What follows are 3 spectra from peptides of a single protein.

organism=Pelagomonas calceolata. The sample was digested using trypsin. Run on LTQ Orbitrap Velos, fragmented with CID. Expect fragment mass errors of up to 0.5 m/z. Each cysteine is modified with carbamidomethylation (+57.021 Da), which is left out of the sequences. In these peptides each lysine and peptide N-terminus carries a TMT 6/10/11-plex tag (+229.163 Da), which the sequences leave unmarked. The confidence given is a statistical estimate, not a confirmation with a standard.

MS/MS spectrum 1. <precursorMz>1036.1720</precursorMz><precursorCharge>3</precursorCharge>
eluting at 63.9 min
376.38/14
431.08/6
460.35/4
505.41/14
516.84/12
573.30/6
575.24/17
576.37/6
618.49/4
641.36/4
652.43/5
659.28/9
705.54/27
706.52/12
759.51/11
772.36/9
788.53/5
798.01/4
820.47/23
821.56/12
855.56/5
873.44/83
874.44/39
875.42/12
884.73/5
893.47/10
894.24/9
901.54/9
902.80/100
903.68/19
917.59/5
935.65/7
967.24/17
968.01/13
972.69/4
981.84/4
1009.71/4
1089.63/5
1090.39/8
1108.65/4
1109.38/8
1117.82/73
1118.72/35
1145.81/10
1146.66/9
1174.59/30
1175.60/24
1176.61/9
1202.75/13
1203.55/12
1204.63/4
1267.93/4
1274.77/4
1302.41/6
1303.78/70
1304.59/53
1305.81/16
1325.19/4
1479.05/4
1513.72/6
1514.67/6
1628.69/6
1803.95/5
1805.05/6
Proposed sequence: MVDPSNPGFEPIDGM[+15.9949]ELPDDSLEK (99%)
Peak assignments: {"376.38": "y1", "460.35": "b2", "505.41": "y2", "516.84": "y7++", "573.30": "y8++", "575.24": "b3", "576.37": "b3 isotope", "618.49": "y3", "705.54": "y4", "706.52": "y4 isotope", "759.51": "b5", "788.53": "y12-H2O++", "820.47": "y5", "821.56": "y5 isotope", "855.56": "b6-H2O", "873.44": "b6", "874.44": "b6 isotope", "893.47": "y14-H2O++", "902.80": "y14++", "935.65": "y6", "967.24": "y15++", "972.69": "b16-H2O++", "981.84": "b16++", "1009.71": "b8-H2O", "1108.65": "y18-H2O++", "1117.82": "y18++", "1145.81": "y8", "1146.66": "y8 isotope", "1174.59": "b9 or y19++", "1274.77": "y9", "1303.78": "b10", "1304.59": "b10 isotope", "1479.05": "y11", "1513.72": "b12", "1514.67": "b12 isotope", "1628.69": "b13", "1803.95": "y14", "1805.05": "y14 isotope"}

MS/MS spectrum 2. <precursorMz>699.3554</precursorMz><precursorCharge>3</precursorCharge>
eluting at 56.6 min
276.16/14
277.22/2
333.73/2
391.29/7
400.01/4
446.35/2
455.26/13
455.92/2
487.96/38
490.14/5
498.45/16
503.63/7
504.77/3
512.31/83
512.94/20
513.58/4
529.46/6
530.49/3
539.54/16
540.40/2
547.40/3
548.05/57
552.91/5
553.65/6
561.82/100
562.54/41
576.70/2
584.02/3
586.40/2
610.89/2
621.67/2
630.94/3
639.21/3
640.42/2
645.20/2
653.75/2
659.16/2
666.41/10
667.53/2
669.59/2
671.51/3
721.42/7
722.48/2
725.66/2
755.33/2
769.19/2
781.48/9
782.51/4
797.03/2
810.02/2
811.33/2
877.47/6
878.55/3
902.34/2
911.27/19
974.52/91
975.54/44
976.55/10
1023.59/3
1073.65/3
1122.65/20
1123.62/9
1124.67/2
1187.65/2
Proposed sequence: WLHDQNVPGVCGIDTR (99%)
Peak assignments: {"276.16": "y2", "391.29": "y3", "455.26": "b5++", "487.96": "y9++", "512.31": "b6++", "529.46": "b2", "561.82": "b7++", "666.41": "b3", "667.53": "b3 isotope", "721.42": "y6", "722.48": "y6 isotope", "781.48": "b4", "782.51": "b4 isotope", "877.47": "y8", "878.55": "y8 isotope", "911.27": "b14++", "974.52": "y9", "975.54": "y9 isotope", "1023.59": "b6", "1073.65": "y10", "1122.65": "b7", "1123.62": "b7 isotope", "1187.65": "y11"}

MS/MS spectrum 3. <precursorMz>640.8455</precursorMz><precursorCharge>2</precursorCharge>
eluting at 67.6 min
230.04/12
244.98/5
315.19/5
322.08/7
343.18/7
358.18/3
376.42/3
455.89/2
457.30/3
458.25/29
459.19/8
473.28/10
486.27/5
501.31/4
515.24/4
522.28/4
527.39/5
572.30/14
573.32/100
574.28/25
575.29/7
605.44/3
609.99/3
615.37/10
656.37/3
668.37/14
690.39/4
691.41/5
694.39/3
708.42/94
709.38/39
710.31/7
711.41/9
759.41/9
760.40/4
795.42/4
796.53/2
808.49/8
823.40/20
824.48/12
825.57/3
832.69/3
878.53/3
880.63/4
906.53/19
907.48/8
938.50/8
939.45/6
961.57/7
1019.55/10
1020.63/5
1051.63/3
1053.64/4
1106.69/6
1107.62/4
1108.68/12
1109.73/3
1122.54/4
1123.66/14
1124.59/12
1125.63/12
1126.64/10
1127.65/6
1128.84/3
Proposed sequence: IDDWFLSR (99%)
Peak assignments: {"315.19": "a1", "343.18": "b1", "358.18": "y3-NH3", "458.25": "b2", "459.19": "b2 isotope", "522.28": "y4", "573.32": "b3", "574.28": "b3 isotope", "690.39": "y5-H2O", "691.41": "y5-NH3", "708.42": "y5", "709.38": "y5 isotope", "759.41": "b4", "760.40": "b4 isotope", "823.40": "y6", "824.48": "y6 isotope", "906.53": "b5", "907.48": "b5 isotope", "938.50": "y7", "939.45": "y7 isotope", "1019.55": "b6", "1020.63": "b6 isotope", "1106.69": "b7", "1107.62": "b7 isotope"}

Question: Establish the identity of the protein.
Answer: Carbamoyl phosphate synthase arginine-specific large chain (PECAL_2P09950, A0A8J2SHG6).